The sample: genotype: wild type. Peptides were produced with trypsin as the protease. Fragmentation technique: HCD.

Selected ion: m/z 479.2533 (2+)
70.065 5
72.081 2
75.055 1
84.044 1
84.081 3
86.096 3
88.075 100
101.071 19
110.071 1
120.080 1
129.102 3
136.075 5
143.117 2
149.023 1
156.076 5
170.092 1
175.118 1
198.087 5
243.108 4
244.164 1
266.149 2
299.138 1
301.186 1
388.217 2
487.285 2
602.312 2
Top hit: [Carbamidomethyl]-ANIDVSGPK
Conf.: likely
Labelled peaks:
y(2) +PK: 244.164
y(3) +G: 301.186
y(4) +S: 388.217
y(5) +V: 487.285
y(6) +D: 602.312
b(2) +[Carbamidomethyl]-AN: 243.108
y(1)-18: 129.102
a(1): 101.071
P immonium: 70.065
V immonium: 72.081
K-17 immonium: 84.081
L/I immonium: 86.096